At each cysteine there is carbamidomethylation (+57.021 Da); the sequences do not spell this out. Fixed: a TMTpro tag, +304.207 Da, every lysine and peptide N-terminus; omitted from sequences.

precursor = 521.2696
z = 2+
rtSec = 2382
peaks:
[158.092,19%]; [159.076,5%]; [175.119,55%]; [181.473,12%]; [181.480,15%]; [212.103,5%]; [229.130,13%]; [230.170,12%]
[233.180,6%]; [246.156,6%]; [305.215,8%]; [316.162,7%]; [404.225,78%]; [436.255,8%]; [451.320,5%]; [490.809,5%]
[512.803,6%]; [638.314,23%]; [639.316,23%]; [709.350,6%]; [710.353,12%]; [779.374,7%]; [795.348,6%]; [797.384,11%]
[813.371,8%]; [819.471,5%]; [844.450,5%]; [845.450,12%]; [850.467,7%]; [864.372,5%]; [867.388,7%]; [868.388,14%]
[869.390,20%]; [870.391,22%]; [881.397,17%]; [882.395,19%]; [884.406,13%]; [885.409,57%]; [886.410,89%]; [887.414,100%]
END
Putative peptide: MSDASAR (98%)
Modifications: only the fixed ones
Chemical formula: C35[13C]7H73N11[15N]2O15S
Share of listed intensity explained: 30%
Bonds covered: 5 of 6
Precursor neutral mass: 1040.525 Da
Stretches of unproven order: S2-D3
Interpreted peaks:
mz,ion
175.119,y1
246.156,y2
404.225,y4
436.255,b1
638.314,b3
709.350,b4
158.092,y1-17
229.130,y2-17
316.162,y3-17
305.215,cleaved tag

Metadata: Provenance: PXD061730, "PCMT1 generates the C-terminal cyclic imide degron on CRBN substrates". Organisms in this study: Homo sapiens and Mus musculus. Recorded for this sample: run type: fraction series; material: hippocampus; tmt channels: wild type and Crbn knockout mice (4 each); fraction: 14. The protease used was trypsin. Mass spectrometer: Orbitrap Eclipse. Fragmentation method: HCD.